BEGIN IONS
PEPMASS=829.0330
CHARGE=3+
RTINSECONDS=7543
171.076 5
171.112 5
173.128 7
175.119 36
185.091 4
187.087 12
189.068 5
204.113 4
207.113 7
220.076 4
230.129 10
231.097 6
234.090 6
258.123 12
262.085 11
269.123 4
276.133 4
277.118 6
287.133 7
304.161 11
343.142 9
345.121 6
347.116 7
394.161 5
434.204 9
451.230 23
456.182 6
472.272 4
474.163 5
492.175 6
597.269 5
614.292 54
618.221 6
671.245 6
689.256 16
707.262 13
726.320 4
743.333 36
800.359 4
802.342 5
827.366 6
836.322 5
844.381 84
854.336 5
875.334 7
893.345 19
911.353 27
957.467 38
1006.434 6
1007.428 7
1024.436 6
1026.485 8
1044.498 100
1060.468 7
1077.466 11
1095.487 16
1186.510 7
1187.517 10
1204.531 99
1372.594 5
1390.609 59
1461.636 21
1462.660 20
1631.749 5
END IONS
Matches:
1) C(+57.02)TTEGSAFGLAWC(+57.02)SLTEYFER (very strong, 99%)
PTMs: carbamidomethylation on C1 and carbamidomethylation on C13
Formula: C109H157N27O36S2
Monoisotopic mass: 2484.0726 Da
Cleavages seen: 16 of 20
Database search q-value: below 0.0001
Observed mass: 2484.077 Da
Stretches of unproven order: C1-T2, T3-E4, G5-A7
Fragment annotation: 171.112 [int(GL)], 175.119 [y1], 230.129 [int(AW-CO)], 231.097 [int(TE)], 234.090 [a2], 258.123 [int(AW)], 262.085 [b2], 276.133 [int(AFG)], 277.118 [int(FE)], 287.133 [y2-NH3], 304.161 [y2], 345.121 [b3-H2O], 347.116 [int(WC(+57.02))], 394.161 [int(TEY)], 434.204 [y3-NH3], 451.230 [y3], 474.163 [b4-H2O], 492.175 [b4], 597.269 [y4-NH3], 614.292 [y4], 618.221 [b6-H2O], 689.256 [b7-H2O], 707.262 [b7], 743.333 [y5], 827.366 [y6-NH3], 836.322 [b8-H2O], 844.381 [y6], 854.336 [b8], 893.345 [b9-H2O], 911.353 [b9], 957.467 [y7], 1006.434 [b10-H2O], 1024.436 [b10], 1026.485 [y8-H2O], 1044.498 [y8], 1077.466 [b11-H2O], 1095.487 [b11], 1186.510 [y9-H2O], 1187.517 [y9-H2O 13C], 1204.531 [y9], 1372.594 [y10-H2O], 1390.609 [y10], 1461.636 [y11], 1631.749 [y13]

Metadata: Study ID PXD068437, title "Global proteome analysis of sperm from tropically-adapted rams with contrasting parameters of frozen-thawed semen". The sample under study is from Ovis aries. The sample: strain: hair sheep. Proteins were digested with trypsin. The mass spectrometer used for acquisition was Q Exactive Plus.